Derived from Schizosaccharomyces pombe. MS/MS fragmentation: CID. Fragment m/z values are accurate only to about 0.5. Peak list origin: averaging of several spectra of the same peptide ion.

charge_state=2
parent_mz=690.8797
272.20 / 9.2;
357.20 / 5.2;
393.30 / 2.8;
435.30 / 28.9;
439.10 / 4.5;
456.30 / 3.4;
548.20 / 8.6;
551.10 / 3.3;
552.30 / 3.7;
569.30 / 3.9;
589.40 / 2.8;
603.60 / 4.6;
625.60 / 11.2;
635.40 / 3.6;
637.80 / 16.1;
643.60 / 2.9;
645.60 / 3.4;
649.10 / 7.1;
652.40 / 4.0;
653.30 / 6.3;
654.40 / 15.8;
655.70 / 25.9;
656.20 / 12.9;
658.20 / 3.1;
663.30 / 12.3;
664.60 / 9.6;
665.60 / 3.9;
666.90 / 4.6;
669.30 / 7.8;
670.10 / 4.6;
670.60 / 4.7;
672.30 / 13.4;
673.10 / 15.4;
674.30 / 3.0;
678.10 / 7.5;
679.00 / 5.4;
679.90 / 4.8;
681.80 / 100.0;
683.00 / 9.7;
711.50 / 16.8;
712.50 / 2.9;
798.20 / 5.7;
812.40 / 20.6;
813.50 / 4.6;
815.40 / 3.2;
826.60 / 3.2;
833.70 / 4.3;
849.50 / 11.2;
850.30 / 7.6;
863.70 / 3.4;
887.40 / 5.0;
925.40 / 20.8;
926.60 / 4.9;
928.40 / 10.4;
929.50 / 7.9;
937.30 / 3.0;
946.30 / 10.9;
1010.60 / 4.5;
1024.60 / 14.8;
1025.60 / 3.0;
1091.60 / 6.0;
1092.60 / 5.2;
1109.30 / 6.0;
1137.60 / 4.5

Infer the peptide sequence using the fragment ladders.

The precursor is at m/z 690.8797, its charge is 2+, and its neutral mass is 1379.745 Da.

y ladder, read from the C-terminal end, beginning with water plus a proton (19.018):
y2 272.20: +253.18 = a gap that fits P + R (order open)
y3 435.30: +163.10 = Y
y4 548.20: +112.90 = L/I
y5 711.50: +163.30 = Y
y6 812.40: +100.90 = T
y7 925.40: +113.00 = L/I
y8 1024.60: +99.20 = V
y9 1137.60: +113.00 = L/I
From the last y ion to the whole peptide (MH+): 243.15 = a gap that fits D + K/Q, or E + N, or G + W, or R + S (order open)

The b ladder begins at 1.007 (a proton) and is read from the N-terminus:
b? 357.20: +356.19 = a stretch of undetermined residues
b? 456.30: +99.10 = V
b? 569.30: +113.00 = L/I
b? 946.30: +377.00 = a stretch of undetermined residues
MH+ minus water minus the last b ion: 416.44 = a stretch of undetermined residues

So far the sequence reads [243.15]LVLTYLY[253.18], with masses in place of the unread parts. L stands for leucine or isoleucine, which have the same mass.

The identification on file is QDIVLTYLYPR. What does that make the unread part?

- QD: calculated 243.086, observed 243.15
- PR: calculated 253.154, observed 253.18
Peptide mass: 1379.745 Da (calculated).

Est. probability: 0.99
Fragment annotation: y2 at 272.20, b3 at 357.20, y3 at 435.30, b4-NH3 at 439.10, b4 at 456.30, y4 at 548.20, b5-NH3 at 552.30, b5 at 569.30, b6-H2O at 652.40, b6-NH3 at 653.30, p-H2O^2 at 681.80, y5 at 711.50, y5 iso1 at 712.50, y6 at 812.40, y6 iso1 at 813.50, b7-H2O at 815.40, y7 at 925.40, y7 iso1 at 926.60, b8-H2O at 928.40, b8 at 946.30, y8 at 1024.60, y8 iso1 at 1025.60, b9-H2O at 1091.60, y9 at 1137.60